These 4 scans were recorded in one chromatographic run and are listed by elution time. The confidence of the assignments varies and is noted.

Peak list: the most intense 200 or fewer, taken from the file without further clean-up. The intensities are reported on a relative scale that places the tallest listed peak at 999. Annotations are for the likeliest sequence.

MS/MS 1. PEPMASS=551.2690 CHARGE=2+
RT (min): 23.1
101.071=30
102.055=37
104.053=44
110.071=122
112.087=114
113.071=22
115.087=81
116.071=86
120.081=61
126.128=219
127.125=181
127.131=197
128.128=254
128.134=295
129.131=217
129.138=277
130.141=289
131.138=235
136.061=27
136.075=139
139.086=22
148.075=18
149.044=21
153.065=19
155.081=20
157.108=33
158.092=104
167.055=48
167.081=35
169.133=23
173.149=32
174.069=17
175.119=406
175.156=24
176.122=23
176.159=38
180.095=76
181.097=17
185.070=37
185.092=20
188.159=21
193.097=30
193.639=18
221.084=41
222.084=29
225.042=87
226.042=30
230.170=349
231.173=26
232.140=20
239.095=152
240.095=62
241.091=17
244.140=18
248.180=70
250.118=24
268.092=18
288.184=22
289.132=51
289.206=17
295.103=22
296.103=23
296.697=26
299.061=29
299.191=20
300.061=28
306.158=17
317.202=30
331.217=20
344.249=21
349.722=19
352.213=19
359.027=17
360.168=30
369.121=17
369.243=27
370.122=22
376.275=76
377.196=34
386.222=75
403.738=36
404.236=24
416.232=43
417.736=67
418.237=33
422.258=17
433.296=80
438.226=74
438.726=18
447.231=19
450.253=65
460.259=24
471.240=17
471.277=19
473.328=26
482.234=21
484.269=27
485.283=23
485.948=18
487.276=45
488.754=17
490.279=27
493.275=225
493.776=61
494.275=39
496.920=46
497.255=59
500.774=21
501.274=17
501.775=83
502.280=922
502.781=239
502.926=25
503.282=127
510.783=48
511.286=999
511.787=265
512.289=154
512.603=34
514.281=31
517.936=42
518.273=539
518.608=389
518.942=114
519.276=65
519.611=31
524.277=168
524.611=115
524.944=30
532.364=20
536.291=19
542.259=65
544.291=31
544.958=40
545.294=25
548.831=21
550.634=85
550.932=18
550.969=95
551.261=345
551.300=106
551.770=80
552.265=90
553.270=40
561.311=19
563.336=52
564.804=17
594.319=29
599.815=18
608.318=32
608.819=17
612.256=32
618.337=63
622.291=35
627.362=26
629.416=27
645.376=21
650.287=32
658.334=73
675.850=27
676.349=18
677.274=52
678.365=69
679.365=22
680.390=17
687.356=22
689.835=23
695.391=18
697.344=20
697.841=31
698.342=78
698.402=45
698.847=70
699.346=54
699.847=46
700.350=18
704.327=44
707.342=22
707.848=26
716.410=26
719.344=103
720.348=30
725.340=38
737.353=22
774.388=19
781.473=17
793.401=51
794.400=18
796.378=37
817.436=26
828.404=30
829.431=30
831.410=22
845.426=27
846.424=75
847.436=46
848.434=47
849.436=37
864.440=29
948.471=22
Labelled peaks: {"104.05": "immonium M", "112.09": "immonium R-NH3", "126.13": "reporter ion", "127.13": "reporter ion", "127.13": "reporter ion", "128.13": "reporter ion", "128.13": "reporter ion", "129.13": "reporter ion", "129.14": "reporter ion", "130.14": "reporter ion", "131.14": "reporter ion", "157.11": "y1-H2O", "158.09": "y1-NH3", "175.12": "y1", "176.12": "y1+i", "230.17": "intact tag", "231.17": "intact tag+i", "289.13": "y2-NH3", "289.21": "a1", "306.16": "y2", "317.20": "b1", "360.17": "y3-NH3", "377.20": "y3", "386.22": "b2-H3PO4", "490.28": "y4", "502.28": "parent-H3PO4^2", "502.78": "parent-H3PO4^2+i", "503.28": "parent-H3PO4^2+2i", "514.28": "b4-H3PO4", "542.26": "parent-H2O^2", "544.29": "y5-NH3", "561.31": "y5", "612.26": "b4", "618.34": "y6", "627.36": "b5-H3PO4", "687.36": "y7-H3PO4", "697.34": "a5", "698.40": "b6-H3PO4", "725.34": "b5", "796.38": "b6"}
Rank 1: (tmt)-SS(ph)GALAMR
P(correct): 0.95
Close rivals: (tmt)-S(ph)SGALAMR (prob. 0.05)
Theoretical neutral mass: 1100.5252 Da; Species: Danio rerio

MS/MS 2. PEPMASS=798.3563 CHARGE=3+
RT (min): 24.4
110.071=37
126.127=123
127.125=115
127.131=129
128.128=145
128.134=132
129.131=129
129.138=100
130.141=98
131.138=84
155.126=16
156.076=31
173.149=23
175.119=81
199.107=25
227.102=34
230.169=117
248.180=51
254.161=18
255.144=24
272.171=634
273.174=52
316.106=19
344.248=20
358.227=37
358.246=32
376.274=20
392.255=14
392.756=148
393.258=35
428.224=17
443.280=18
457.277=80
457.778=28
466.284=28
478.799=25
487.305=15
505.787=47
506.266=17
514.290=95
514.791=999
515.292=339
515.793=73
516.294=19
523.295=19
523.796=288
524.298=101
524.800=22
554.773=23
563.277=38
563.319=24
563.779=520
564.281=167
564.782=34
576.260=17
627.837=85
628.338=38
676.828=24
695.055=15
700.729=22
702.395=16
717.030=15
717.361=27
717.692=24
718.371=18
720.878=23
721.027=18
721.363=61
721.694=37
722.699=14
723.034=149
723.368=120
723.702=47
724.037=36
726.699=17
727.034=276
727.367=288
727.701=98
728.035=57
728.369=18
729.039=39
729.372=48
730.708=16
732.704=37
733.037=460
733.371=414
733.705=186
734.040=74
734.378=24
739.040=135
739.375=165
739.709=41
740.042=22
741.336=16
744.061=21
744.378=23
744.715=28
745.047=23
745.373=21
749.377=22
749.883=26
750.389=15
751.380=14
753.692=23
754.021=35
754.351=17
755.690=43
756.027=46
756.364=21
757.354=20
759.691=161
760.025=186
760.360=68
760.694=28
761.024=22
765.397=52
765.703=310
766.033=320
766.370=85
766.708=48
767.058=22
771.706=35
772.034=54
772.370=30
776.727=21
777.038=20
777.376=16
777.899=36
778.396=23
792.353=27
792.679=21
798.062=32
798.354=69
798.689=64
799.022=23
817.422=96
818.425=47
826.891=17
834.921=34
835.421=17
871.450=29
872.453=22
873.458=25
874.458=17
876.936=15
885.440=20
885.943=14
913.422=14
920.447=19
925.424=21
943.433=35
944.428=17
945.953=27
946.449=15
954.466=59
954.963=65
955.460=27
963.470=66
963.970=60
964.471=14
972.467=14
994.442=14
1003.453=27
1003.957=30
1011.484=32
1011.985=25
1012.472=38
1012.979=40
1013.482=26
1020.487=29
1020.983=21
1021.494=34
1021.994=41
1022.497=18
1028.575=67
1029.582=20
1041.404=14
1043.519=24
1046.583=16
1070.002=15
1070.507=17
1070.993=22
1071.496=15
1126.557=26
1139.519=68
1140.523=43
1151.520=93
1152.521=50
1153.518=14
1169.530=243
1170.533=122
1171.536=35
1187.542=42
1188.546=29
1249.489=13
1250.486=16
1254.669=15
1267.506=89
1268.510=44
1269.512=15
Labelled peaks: {"126.13": "reporter ion", "127.13": "reporter ion", "127.13": "reporter ion", "128.13": "reporter ion", "128.13": "reporter ion", "129.13": "reporter ion", "129.14": "reporter ion", "130.14": "reporter ion", "131.14": "reporter ion", "175.12": "y1", "199.11": "internal-PE-CO", "227.10": "internal-PE", "230.17": "intact tag", "254.16": "y2-H2O", "255.14": "y2-NH3", "272.17": "y2", "273.17": "y2+i", "358.23": "b1", "358.25": "b2^2", "392.76": "b3-H3PO4^2", "393.26": "b3-H3PO4^2+i", "428.22": "y4-H3PO4", "457.28": "b4-H3PO4^2", "457.78": "b4-H3PO4^2+i", "506.27": "b4^2", "514.79": "b5-H3PO4^2", "515.29": "b5-H3PO4^2+i", "515.79": "b5-H3PO4^2+2i", "516.29": "b5-H3PO4^2+3i", "554.77": "b5-H2O^2", "563.32": "b6-H3PO4^2", "563.78": "b5^2", "564.28": "b5^2+i", "564.78": "b5^2+2i", "627.84": "b7-H3PO4^2", "628.34": "b7-H3PO4^2+i", "676.83": "b7^2", "720.88": "b8-H3PO4^2", "757.35": "y7-H3PO4", "765.70": "parent-H3PO4^3", "766.03": "parent-H3PO4^3+i", "766.37": "parent-H3PO4^3+2i", "766.71": "parent-H3PO4^3+3i", "777.90": "b9-H3PO4^2", "778.40": "b9-H3PO4^2+i", "792.35": "parent-H2O^3", "798.35": "parent^3", "798.69": "parent^3+i", "799.02": "parent^3+2i", "826.89": "b9^2", "834.92": "b10-H3PO4^2", "835.42": "b10-H3PO4^2+i", "885.44": "b11-H3PO4^2", "885.94": "b11-H3PO4^2+i", "925.42": "b11-H2O^2", "943.43": "y8-H3PO4", "944.43": "y8-H3PO4+i", "1028.58": "b5-H3PO4", "1029.58": "b5-H3PO4+i", "1041.40": "y8", "1126.56": "b5", "1169.53": "y10-H3PO4", "1170.53": "y10-H3PO4+i", "1171.54": "y10-H3PO4+2i", "1249.49": "y10-H2O", "1250.49": "y10-NH3", "1254.67": "b7-H3PO4", "1267.51": "y10", "1268.51": "y10+i", "1269.51": "y10+2i"}
Rank 1: (tmt)-QK(tmt)S(ph)EDPEWNNTSS(ph)PR
P(correct): 0.90
Theoretical neutral mass: 2392.0503 Da; Species: Danio rerio

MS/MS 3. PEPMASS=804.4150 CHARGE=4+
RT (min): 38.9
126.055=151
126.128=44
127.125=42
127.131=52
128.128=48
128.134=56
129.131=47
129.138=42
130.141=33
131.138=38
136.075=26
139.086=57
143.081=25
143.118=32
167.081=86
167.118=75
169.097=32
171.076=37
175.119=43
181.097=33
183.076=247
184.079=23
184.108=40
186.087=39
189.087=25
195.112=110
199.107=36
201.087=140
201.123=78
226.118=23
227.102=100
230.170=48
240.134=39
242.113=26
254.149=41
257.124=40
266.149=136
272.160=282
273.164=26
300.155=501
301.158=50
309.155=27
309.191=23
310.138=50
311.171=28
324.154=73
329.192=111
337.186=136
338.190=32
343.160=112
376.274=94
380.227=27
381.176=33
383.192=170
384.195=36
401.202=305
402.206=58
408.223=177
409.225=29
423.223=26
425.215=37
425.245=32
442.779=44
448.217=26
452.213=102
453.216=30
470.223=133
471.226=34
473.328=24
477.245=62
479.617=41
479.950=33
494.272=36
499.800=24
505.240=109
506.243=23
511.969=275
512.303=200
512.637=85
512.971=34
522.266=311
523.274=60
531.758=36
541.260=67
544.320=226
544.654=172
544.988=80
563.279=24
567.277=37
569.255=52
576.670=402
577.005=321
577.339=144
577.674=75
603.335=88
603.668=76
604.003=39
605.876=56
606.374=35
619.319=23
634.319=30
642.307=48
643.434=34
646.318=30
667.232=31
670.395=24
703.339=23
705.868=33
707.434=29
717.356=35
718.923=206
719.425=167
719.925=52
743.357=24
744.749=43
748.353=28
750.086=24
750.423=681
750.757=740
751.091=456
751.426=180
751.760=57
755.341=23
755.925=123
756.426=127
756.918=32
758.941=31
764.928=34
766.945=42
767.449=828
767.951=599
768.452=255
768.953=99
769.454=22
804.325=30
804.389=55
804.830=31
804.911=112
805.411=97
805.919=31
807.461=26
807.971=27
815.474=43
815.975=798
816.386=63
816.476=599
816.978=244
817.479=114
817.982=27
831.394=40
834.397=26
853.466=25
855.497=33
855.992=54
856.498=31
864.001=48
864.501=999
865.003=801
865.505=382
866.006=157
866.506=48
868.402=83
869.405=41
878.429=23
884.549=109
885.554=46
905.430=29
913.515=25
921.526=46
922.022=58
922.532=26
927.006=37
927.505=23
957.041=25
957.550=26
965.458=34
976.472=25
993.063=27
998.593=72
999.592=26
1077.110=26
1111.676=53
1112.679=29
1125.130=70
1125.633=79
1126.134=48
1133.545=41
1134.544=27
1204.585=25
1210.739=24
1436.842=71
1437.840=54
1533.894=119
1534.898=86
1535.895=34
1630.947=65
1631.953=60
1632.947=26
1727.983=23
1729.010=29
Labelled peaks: {"126.13": "reporter ion", "127.13": "reporter ion", "127.13": "reporter ion", "128.13": "reporter ion", "128.13": "reporter ion", "129.13": "reporter ion", "129.14": "reporter ion", "130.14": "reporter ion", "131.14": "reporter ion", "143.08": "internal-AA", "167.12": "internal-PP-CO", "169.10": "internal-PA", "171.08": "internal-TS-H2O", "175.12": "y1", "181.10": "internal-PT-H2O", "183.08": "b2-H2O", "184.08": "b2-H2O+i", "186.09": "internal-AN", "189.09": "internal-TS", "195.11": "internal-PP", "199.11": "internal-PT", "201.09": "b2", "201.12": "internal-VT", "227.10": "internal-PE", "230.17": "intact tag", "240.13": "internal-PAA", "257.12": "internal-AAN", "266.15": "internal-PPA", "272.16": "a3", "273.16": "a3+i", "300.16": "b3", "301.16": "b3+i", "309.16": "internal-NPP", "311.17": "internal-PAAA", "324.15": "internal-PEP", "329.19": "y3", "337.19": "internal-PPAA", "338.19": "internal-PPAA+i", "383.19": "b4-H2O", "384.20": "b4-H2O+i", "401.20": "b4", "402.21": "b4+i", "408.22": "internal-PPAAA", "409.23": "internal-PPAAA+i", "423.22": "internal-PPEV", "425.22": "internal-PAAAN", "442.78": "y6^2", "470.22": "b5-H2O", "471.23": "b5-H2O+i", "479.62": "y11^3", "479.95": "y11^3+i", "499.80": "y7^2", "511.97": "y12^3", "512.30": "y12^3+i", "512.64": "y12^3+2i", "512.97": "y12^3+3i", "522.27": "internal-PPAAAN", "523.27": "internal-PPAAAN+i", "541.26": "b6-H2O", "544.32": "y13^3", "544.65": "y13^3+i", "544.99": "y13^3+2i", "563.28": "internal-PEPPAA", "576.67": "y14^3", "577.01": "y14^3+i", "577.34": "y14^3+2i", "577.67": "y14^3+3i", "605.88": "y9^2", "606.37": "y9^2+i", "642.31": "b7-H3PO4", "670.40": "y10^2", "718.92": "y11^2", "719.43": "y11^2+i", "719.93": "y11^2+2i", "750.42": "y20^3", "750.76": "y20^3+i", "751.09": "y20^3+2i", "751.43": "y20^3+3i", "758.94": "y12-NH3^2", "767.45": "y12^2", "767.95": "y12^2+i", "768.45": "y12^2+2i", "768.95": "y12^2+3i", "807.46": "y13-NH3^2", "815.98": "y13^2", "816.48": "y13^2+i", "816.98": "y13^2+2i", "817.48": "y13^2+3i", "855.50": "y14-H2O^2", "855.99": "y14-NH3^2", "856.50": "y14-NH3^2+i", "864.50": "y14^2", "865.00": "y14^2+i", "865.51": "y14^2+2i", "866.01": "y14^2+3i", "868.40": "b9-H3PO4", "869.41": "b9-H3PO4+i", "884.55": "y6", "885.55": "y6+i", "921.53": "y15^2", "922.02": "y15^2+i", "922.53": "y15^2+2i", "957.04": "y16^2", "957.55": "y16^2+i", "965.46": "b10-H3PO4", "998.59": "y7", "999.59": "y7+i", "1111.68": "y8", "1112.68": "y8+i", "1125.13": "y20^2", "1125.63": "y20^2+i", "1126.13": "y20^2+2i", "1133.55": "b12-H3PO4", "1134.54": "b12-H3PO4+i", "1204.59": "b13-H3PO4", "1210.74": "y9", "1436.84": "y11", "1437.84": "y11+i", "1533.89": "y12", "1534.90": "y12+i", "1535.90": "y12+2i", "1630.95": "y13", "1631.95": "y13+i", "1632.95": "y13+2i", "1727.98": "y14"}
Rank 1: (ac)-SAVTSAT(ph)PEPPAAANPPPPEVINPTK(tmt)PGR
P(correct): 0.80
Close rivals: (ac)-SAVTS(ph)ATPEPPAAANPPPPEVINPTK(tmt)PGR (prob. 0.20)
Species: Danio rerio

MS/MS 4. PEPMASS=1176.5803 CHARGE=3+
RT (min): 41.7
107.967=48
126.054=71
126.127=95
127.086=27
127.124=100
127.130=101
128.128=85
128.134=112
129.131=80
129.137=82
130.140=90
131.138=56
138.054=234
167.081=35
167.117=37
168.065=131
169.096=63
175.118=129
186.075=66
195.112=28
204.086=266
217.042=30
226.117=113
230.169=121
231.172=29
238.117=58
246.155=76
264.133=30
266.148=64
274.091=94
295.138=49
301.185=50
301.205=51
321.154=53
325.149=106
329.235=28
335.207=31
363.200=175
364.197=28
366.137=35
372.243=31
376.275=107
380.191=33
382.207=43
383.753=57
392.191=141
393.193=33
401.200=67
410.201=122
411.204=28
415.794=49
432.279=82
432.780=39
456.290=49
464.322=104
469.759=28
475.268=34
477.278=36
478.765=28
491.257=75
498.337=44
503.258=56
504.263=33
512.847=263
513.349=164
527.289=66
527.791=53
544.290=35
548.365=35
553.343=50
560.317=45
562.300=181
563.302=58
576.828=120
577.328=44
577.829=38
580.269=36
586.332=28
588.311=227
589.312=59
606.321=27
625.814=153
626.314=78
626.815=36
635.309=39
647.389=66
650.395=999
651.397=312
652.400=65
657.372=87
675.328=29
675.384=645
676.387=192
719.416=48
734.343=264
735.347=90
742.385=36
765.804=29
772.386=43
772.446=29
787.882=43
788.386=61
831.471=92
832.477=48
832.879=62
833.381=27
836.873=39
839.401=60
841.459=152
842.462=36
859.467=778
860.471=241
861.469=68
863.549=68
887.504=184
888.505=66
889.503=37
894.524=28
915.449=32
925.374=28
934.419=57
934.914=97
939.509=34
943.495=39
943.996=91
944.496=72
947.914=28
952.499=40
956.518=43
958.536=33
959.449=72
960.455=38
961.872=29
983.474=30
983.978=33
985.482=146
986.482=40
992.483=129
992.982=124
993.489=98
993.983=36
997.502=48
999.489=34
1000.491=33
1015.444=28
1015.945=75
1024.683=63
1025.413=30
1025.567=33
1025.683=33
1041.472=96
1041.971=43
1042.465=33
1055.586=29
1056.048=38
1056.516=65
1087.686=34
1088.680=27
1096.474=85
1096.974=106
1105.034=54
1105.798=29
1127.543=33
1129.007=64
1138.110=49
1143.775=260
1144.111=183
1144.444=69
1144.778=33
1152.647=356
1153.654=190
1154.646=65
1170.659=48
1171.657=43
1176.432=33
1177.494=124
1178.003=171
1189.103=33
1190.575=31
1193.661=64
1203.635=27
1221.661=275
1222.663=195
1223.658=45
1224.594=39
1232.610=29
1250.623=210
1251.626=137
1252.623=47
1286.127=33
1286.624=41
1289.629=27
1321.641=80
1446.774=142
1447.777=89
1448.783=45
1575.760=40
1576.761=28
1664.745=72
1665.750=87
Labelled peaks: {"126.13": "reporter ion", "127.12": "reporter ion", "127.13": "reporter ion", "128.13": "reporter ion", "128.13": "reporter ion", "129.13": "reporter ion", "129.14": "reporter ion", "130.14": "reporter ion", "131.14": "reporter ion", "167.12": "internal-PP-CO", "169.10": "internal-PA", "175.12": "y1", "195.11": "internal-PP", "226.12": "internal-PQ", "230.17": "intact tag", "231.17": "intact tag+i", "246.16": "y2", "266.15": "internal-PPA", "301.21": "b1", "363.20": "internal-PPPA", "380.19": "internal-PQPG", "410.20": "internal-PGPSA", "411.20": "internal-PGPSA+i", "456.29": "y4", "475.27": "b3", "491.26": "internal-PPAPQ", "544.29": "b4-H2O", "553.34": "y5", "562.30": "b4", "563.30": "b4+i", "576.83": "y12-H3PO4^2", "577.33": "y12-H3PO4^2+i", "577.83": "y12-H3PO4^2+2i", "588.31": "internal-PPPAPQ", "589.31": "internal-PPPAPQ+i", "625.81": "y12^2", "626.31": "y12^2+i", "626.82": "y12^2+2i", "647.39": "a5", "650.40": "y6", "651.40": "y6+i", "652.40": "y6+2i", "657.37": "b5-H2O", "675.38": "b5", "676.39": "b5+i", "719.42": "y7-H3PO4", "787.88": "y16-H3PO4^2", "788.39": "y16-H3PO4^2+i", "831.47": "a7", "832.48": "a7+i", "836.87": "y16^2", "841.46": "b7-H2O", "842.46": "b7-H2O+i", "859.47": "b7", "860.47": "b7+i", "861.47": "b7+2i", "887.50": "y9-H3PO4", "888.51": "y9-H3PO4+i", "889.50": "y9-H3PO4+2i", "915.45": "y19-H3PO4^2", "956.52": "b8", "958.54": "y10-H3PO4", "985.48": "y9", "986.48": "y9+i", "992.48": "y21-H3PO4^2", "992.98": "y21-H3PO4^2+i", "993.49": "y21-H3PO4^2+2i", "993.98": "y21-H3PO4^2+3i", "1041.47": "y21^2", "1041.97": "y21^2+i", "1042.47": "y21^2+2i", "1055.59": "y11-H3PO4", "1056.52": "y10", "1105.03": "y23-H3PO4^2", "1152.65": "y12-H3PO4", "1153.65": "y12-H3PO4+i", "1193.66": "a11", "1221.66": "b11", "1222.66": "b11+i", "1223.66": "b11+2i", "1232.61": "y12-H2O", "1250.62": "y12", "1251.63": "y12+i", "1252.62": "y12+2i", "1286.13": "y27-H3PO4^2", "1286.62": "y27-H3PO4^2+i", "1446.77": "b13", "1447.78": "b13+i", "1448.78": "b13+2i"}
Rank 1: (tmt)-ASSSLPSPPPAPQPGPSAPSGT(ph)PPAPAS(ph)PPPIAR
P(correct): 0.75
Close rivals: (tmt)-ASSSLPSPPPAPQPGPSAPS(ph)GTPPAPAS(ph)PPPIAR (prob. 0.25)
Species: Danio rerio

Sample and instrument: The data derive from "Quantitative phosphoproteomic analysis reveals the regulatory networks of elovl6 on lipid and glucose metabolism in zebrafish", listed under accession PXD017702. The sample material stems from Danio rerio. The study asks how loss of the fatty acid elongase elovl6 rewires lipid and glucose metabolism in zebrafish liver. Livers of wild-type and elovl6 knockout fish (three fish pooled per sample, three samples per genotype) were analysed by transcriptomics, TMT proteomics and TMT phosphoproteomics. These runs are high-pH fractions of one TMT-labelled, phosphopeptide-enriched pool holding both genotypes. Experimental condition: material: liver; extract: IMAC phosphopeptide enrichment; tmt mix: wild type and elovl6 knockout livers. The peptides come from proteins digested with trypsin. Spectra from Q Exactive Plus, fragmentation method HCD.